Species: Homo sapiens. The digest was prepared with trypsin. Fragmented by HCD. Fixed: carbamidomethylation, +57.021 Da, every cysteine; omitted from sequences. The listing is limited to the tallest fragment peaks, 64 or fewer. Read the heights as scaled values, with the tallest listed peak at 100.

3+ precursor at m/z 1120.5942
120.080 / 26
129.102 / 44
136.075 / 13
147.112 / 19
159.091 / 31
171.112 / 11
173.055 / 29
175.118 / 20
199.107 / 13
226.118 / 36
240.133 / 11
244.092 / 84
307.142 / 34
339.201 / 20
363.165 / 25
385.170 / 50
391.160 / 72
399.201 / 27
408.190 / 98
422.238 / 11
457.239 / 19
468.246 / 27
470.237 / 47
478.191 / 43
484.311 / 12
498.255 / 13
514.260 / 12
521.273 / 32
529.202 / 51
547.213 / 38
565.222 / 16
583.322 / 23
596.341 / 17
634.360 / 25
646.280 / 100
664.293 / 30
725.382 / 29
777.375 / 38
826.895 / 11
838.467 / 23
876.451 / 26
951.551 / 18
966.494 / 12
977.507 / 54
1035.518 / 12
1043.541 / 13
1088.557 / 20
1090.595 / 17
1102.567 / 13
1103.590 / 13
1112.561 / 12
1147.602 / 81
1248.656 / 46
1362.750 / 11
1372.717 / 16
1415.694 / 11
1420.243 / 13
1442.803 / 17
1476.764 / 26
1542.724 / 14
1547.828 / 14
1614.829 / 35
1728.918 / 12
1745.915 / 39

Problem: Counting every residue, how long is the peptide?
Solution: Its length is 30 residues.

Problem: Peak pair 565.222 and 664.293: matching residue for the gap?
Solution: Difference 99.071, in line with valine (V) (residue mass 99.068).

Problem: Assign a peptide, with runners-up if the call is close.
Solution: [+43.0058]-EAFSSVIIKEPQIEPTADLTGITNQLITCK, 99%

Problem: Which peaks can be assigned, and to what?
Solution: 147.112 y1 | 307.142 y2 | 408.190 y3 | 521.273 y4 | 634.360 y5 | 876.451 y7 | 977.507 y8 | 1090.595 y9 | 1248.656 y11 | 1476.764 y13 | 1745.915 y16 | 173.055 b1 | 244.092 b2 | 391.160 b3 | 478.191 b4 | 565.222 b5 | 664.293 b6 | 777.375 b7 | 1147.602 b10 | 1372.717 b12 | 1614.829 b14 | 1420.243 b26 2+ | 129.102 y1-H2O | 547.213 b5-H2O | 646.280 b6-H2O | 363.165 a3 | 171.112 internal GI | 199.107 internal PT | 226.118 internal PQ | 339.201 internal PQI | 385.170 internal PTAD | 457.239 internal ITNQ | 468.246 internal EPQI | 484.311 internal IIKE | 498.255 internal PTADL | 120.080 immonium F

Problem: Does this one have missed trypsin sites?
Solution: Count: 1. Location: after K9.

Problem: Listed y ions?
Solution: y1, y2, y3, y4, y5, y7, y8, y9, y11, y13 and y16.

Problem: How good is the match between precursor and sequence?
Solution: Compared with the calculated m/z (1120.5850), the error amounts to +8.3 ppm.

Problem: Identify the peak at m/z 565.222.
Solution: m/z 565.222: b5, the first 5 residues (EAFSS), charge 1+.